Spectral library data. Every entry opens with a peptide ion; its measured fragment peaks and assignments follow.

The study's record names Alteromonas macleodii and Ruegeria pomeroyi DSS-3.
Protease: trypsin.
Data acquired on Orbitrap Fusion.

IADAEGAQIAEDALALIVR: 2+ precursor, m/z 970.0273
(157.13, 71) = a2
(159.08, 34) = int. AD-28
(171.11, 32)
(175.12, 154) = y1
(183.15, 32)
(185.13, 139) = b2
(187.07, 132) = int. AD
(197.13, 70)
(200.10, 34) = int. AQ
(201.09, 140) = int. AE
(211.14, 40)
(214.16, 31) = int. QI-28
(226.12, 39)
(240.10, 33)
(242.15, 33) = int. QI
(257.12, 79) = int. GAQ
(258.11, 175) = int. ADA
(274.19, 113) = y2
(300.15, 332) = b3
(316.11, 141) = int. DAE
(325.19, 40)
(329.14, 80) = int. AEGA
(368.16, 31)
(371.19, 106) = b4
(373.14, 72) = int. DAEG
(386.17, 35) = int. EGAQ
(387.15, 151) = int. ADAE
(387.27, 220) = y3
(397.21, 36)
(426.16, 66)
(429.20, 35) = int. IAED
(442.23, 38) = int. QIAE
(444.17, 135)
(457.20, 30)
(472.24, 40) = a5
(482.22, 41) = b5-18
(497.20, 39)
(499.25, 37)
(500.24, 95) = b5
(500.35, 134) = y4
(515.21, 110)
(557.26, 68) = b6
(571.39, 135) = y5
(610.29, 31) = b7-18
(628.29, 100) = b7
(643.27, 38)
(684.47, 72) = y6
(685.32, 39)
(738.34, 39) = b8-18
(755.51, 260) = y7
(756.35, 145) = b8
(869.43, 67) = b9
(870.54, 203) = y8
(966.46, 36)
(999.58, 297) = y9
(1070.62, 999) = y10
(1183.70, 571) = y11
(1244.65, 38)
(1294.76, 132)
(1295.74, 100)
(1311.76, 435) = y12
(1382.80, 220) = y13
(1439.82, 547) = y14
(1568.87, 183) = y15
Match confidence: very strong, 99%

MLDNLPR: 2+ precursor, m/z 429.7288
(157.13, 13)
(158.09, 39) = y1-17
(169.13, 25)
(172.12, 442)
(175.12, 139) = y1
(183.11, 20)
(185.06, 12)
(185.09, 15)
(185.16, 70)
(187.14, 13)
(197.13, 14)
(199.18, 17)
(200.11, 12)
(200.14, 22) = int. NL-28
(201.12, 31) = int. LD-28
(212.14, 29)
(213.09, 21)
(213.16, 17)
(217.14, 922) = a2
(219.13, 16)
(228.13, 13) = int. NL
(229.12, 40) = int. LD
(230.08, 105) = int. DN
(230.15, 21)
(234.14, 21)
(245.13, 75) = b2
(254.16, 13) = y2-18
(255.14, 362) = y2-17
(272.17, 247) = y2
(284.12, 26)
(288.20, 11)
(298.14, 12)
(300.16, 23)
(343.16, 71) = int. LDN
(347.23, 13)
(355.21, 16) = y6-18^2
(360.16, 24) = b3
(368.23, 32) = y3-17
(373.26, 16)
(385.26, 85) = y3
(397.21, 13)
(413.24, 12)
(468.29, 24)
(472.32, 23)
(482.27, 59) = y4-17
(499.30, 640) = y4
(529.27, 18)
(532.29, 14)
(553.31, 12)
(583.32, 45)
(596.31, 24) = y5-18
(597.30, 67) = y5-17
(614.33, 999) = y5
(624.31, 13)
(625.29, 34)
(630.36, 14)
(647.33, 77)
(648.32, 14)
(709.40, 14) = y6-18
(710.39, 28) = y6-17
(715.34, 32)
(727.41, 471) = y6
(737.39, 43)
(759.46, 17)
Match confidence: very strong, 99%